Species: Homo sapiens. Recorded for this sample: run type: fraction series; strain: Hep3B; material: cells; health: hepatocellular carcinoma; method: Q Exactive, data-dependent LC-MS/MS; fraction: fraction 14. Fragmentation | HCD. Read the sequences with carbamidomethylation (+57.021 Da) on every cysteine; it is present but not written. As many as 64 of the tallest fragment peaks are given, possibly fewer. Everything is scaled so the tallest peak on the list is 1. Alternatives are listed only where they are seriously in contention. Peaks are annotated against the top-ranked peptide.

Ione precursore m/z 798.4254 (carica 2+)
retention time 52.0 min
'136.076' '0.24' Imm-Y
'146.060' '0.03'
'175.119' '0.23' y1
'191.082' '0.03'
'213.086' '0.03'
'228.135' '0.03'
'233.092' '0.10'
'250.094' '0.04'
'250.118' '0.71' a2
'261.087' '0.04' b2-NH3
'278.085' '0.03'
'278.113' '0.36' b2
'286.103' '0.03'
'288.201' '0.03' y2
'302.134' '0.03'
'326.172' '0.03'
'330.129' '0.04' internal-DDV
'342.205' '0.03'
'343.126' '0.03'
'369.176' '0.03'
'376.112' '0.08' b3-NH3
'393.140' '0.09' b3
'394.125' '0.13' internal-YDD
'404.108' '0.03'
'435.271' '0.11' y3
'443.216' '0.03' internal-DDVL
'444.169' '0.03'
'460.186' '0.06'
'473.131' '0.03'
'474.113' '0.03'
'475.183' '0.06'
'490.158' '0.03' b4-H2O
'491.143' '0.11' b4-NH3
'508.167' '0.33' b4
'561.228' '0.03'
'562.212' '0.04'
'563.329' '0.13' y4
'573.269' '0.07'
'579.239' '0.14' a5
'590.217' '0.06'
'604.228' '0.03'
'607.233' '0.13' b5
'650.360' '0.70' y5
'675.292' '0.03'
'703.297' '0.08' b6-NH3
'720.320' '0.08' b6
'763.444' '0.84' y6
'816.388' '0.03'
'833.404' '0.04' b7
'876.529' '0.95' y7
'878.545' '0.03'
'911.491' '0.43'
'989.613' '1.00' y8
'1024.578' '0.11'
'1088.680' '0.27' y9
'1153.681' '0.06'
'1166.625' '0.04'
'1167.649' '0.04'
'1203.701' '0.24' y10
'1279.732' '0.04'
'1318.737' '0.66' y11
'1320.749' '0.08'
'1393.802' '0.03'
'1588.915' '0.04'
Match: NYDDVLLLSQFIR
Estimated probability: 0.99
Modified residues: none
Elemental formula: C73H114N18O22
Theoretical neutral mass: 1594.8355 Da
Intensity explained: 80%
Source protein: Large ribosomal subunit protein mL66 (MRPS18A, Q9NVS2)
Residues: 82-94
Taxon: Homo sapiens
Order not fixed by the main ion series: N1-Y2